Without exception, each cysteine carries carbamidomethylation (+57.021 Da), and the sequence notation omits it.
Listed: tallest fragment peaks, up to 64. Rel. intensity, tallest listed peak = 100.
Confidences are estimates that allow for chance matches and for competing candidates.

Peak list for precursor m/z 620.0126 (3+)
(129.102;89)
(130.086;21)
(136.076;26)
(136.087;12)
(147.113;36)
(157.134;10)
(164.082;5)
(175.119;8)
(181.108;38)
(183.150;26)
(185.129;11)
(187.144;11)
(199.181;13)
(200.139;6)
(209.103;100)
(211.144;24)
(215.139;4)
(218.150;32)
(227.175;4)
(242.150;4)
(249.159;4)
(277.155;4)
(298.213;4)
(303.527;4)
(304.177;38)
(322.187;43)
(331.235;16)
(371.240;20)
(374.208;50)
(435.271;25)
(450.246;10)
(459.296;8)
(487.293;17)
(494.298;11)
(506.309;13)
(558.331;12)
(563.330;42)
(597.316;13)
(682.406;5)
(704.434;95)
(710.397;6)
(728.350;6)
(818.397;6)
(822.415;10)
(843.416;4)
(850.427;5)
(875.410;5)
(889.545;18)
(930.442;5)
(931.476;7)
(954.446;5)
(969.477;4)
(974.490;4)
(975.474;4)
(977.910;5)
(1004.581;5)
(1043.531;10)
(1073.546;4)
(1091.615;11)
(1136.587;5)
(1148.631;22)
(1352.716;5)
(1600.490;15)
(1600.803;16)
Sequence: HAIIAGFGSDGKPLYIAK [99%]
Precursor error: +0.6 ppm
Explained intensity: 81%
Bonds covered: 14 of 17
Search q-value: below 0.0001
Measured neutral mass: 1857.016 Da
What each peak is: [(209.103, "b2"), (704.434, "y6"), (129.102, "y1-H2O"), (374.208, "internal PLY"), (322.187, "b3"), (563.330, "b6"), (304.177, "b3-H2O"), (181.108, "a2"), (147.113, "y1"), (218.150, "y2"), (136.076, "imm. Y"), (183.150, "internal PL-CO"), (435.271, "b4"), (211.144, "internal PL"), (1148.631, "y11"), (130.086, "y1-NH3"), (889.545, "y8"), (487.293, "internal PLYI"), (331.235, "y3"), (199.181, "internal II-CO"), (506.309, "b5"), (558.331, "internal PLYIA"), (494.298, "y4"), (1091.615, "y10"), (185.129, "internal AI"), (157.134, "internal AI-CO"), (200.139, "y2-H2O"), (710.397, "b7"), (1004.581, "y9"), (1352.716, "y13"), (682.406, "a7"), (1136.587, "b12-H2O"), (227.175, "internal II"), (969.477, "b10"), (249.159, "internal LY-CO"), (298.213, "internal AII"), (242.150, "internal IAG"), (277.155, "internal LY")]

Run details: Sample origin: Schistosoma mansoni. Experimental condition: material: esophageal fragment; time: adult, 45 days after mouse infection. Proteins were cut into peptides with trypsin.